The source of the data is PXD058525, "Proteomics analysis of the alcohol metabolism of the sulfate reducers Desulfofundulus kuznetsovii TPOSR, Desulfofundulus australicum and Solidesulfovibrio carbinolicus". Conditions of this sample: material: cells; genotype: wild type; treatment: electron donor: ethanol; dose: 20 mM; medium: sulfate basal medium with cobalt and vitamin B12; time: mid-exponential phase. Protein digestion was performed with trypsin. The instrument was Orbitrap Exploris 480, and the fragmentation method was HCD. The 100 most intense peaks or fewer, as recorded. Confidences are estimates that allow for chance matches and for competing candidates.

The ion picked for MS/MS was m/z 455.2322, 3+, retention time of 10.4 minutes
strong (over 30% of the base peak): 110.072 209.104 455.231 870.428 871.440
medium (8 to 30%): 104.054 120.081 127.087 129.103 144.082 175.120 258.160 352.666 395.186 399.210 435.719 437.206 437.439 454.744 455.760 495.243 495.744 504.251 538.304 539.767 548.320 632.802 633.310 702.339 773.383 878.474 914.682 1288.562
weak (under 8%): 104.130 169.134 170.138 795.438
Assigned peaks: 175.12 y1; 399.21 y3; 702.34 y6; 773.38 y7; 870.43 y8; 435.72 y8 2+; 504.25 y9 2+; 539.77 y10 2+; 632.80 y11 2+; 495.24 y9-H2O 2+; 258.16 a2; 455.23 precursor 3+; 209.10 internal AH; 395.19 internal WAH; 104.05 Imm-M; 110.07 Imm-H; 495.74 y9-H2O 2+ iso1
Candidate peptides: {"VWAHPATAMSHR": 0.99}
PTMs: none; Monoisotopic mass: 1362.6615 Da; Matched intensity: 59%; Residues the ladder does not order: T7-M9, S10-H11